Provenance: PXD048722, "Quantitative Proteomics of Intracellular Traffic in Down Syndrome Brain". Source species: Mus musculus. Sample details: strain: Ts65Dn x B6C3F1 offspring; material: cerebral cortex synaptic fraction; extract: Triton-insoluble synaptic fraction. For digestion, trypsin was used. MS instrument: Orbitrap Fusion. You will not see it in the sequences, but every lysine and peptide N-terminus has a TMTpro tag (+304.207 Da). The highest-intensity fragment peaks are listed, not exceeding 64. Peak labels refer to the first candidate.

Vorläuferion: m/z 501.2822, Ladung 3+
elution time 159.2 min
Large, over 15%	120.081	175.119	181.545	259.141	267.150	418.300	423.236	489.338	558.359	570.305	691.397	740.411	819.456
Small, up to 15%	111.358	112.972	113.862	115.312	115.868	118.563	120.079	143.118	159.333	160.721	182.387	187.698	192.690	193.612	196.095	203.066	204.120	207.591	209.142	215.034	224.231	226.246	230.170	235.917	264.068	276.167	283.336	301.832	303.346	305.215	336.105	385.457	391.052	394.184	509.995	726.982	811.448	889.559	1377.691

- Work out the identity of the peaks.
  120.08 = immonium F; 175.12 = y1; 203.07 = SD internal; 259.14 = y2-NH3; 276.17 = y2; 305.22 = intact tag; 418.30 = b1; 423.24 = y3; 489.34 = b2; 558.36 = b3-H2O; 570.31 = y4; 691.40 = b4; 740.41 = y6; 811.45 = y7; 819.46 = b6

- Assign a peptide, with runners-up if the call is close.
  LASDAGIFFTR
ID confidence: 0.99